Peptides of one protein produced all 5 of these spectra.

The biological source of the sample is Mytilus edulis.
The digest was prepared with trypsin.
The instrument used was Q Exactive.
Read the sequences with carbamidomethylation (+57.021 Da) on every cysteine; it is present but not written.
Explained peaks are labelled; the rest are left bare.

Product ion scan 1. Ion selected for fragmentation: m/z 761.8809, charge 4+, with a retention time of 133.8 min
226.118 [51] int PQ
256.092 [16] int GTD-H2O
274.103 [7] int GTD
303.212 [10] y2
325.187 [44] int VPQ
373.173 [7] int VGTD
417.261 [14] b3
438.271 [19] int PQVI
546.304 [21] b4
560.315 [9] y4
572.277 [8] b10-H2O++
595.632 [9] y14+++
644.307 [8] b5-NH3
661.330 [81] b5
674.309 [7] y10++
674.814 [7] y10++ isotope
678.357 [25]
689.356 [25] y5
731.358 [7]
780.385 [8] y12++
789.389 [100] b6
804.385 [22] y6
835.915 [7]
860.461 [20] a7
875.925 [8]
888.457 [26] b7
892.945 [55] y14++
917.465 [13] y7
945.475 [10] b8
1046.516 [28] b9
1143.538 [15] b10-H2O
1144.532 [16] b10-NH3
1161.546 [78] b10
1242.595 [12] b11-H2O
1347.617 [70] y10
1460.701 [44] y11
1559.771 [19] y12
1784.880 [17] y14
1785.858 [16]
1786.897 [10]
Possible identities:
1. RFLEDQVGTDVPQVIWDELDEQEKR [very strong]

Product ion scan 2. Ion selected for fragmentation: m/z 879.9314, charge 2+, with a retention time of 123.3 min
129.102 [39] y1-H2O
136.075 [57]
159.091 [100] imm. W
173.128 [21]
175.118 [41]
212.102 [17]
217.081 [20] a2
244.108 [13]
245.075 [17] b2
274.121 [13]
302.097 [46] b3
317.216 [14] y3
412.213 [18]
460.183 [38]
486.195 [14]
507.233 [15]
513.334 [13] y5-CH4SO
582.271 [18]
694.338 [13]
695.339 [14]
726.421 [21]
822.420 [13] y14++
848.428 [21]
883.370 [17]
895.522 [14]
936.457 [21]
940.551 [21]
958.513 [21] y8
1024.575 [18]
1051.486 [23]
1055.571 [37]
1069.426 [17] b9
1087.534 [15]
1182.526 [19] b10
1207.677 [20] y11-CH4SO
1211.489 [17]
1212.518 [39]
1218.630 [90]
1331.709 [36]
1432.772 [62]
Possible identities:
1. DEGWLAEHMLIM[Oxidation]GLK [very strong]

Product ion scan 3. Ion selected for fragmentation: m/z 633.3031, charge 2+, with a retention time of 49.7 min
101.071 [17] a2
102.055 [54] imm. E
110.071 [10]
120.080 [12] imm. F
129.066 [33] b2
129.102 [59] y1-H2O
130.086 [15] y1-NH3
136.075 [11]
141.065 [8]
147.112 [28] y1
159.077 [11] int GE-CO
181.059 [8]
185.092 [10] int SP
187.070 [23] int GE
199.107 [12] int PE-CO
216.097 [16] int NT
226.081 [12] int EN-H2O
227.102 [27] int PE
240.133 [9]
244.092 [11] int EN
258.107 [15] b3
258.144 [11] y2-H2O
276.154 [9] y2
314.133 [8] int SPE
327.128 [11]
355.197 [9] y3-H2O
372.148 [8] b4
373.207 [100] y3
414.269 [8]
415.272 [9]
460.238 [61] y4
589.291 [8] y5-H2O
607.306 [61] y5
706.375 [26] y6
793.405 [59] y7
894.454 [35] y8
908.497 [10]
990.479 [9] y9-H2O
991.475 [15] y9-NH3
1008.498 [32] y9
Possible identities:
1. AGENTSVFSPEK [very strong]

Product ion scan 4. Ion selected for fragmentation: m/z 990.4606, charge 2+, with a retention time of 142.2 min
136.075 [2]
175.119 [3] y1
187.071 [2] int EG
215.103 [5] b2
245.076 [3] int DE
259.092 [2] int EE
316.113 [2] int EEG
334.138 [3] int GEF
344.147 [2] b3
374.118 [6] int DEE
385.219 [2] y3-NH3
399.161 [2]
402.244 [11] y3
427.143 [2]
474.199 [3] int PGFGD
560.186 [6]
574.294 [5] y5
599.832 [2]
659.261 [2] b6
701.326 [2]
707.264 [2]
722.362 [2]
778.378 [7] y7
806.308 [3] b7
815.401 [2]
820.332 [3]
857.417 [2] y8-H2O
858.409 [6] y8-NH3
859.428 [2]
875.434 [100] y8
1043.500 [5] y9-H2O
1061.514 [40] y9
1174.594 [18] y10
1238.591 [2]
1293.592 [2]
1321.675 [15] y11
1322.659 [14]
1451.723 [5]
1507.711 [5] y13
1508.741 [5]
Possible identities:
1. VDEEGEFLWPGFGDNIR [very strong]

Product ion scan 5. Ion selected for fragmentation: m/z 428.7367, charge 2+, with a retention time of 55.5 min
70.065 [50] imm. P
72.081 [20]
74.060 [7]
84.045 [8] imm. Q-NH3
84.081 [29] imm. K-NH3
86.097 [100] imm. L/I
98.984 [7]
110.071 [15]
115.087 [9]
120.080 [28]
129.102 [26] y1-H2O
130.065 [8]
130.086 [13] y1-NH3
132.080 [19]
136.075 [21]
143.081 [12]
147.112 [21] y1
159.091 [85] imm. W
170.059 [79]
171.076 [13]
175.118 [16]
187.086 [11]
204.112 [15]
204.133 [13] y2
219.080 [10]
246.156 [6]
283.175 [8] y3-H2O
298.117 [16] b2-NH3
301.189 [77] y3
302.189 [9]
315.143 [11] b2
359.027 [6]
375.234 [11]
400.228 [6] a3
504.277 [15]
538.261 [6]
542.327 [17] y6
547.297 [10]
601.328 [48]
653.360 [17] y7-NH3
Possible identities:
1. WQIGAPGK [very strong]

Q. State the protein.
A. phosphoenolpyruvate carboxykinase (GTP) (MEDL_62370, A0A8S3UYT5).

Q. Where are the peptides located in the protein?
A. AGENTSVFSPEK (6-17), DEGWLAEHMLIMGLK (279-293), WQIGAPGK (414-421), VDEEGEFLWPGFGDNIR (541-557), RFLEDQVGTDVPQVIWDELDEQEKR (617-641).

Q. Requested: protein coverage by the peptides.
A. 77 of 646 residues; coverage 12%.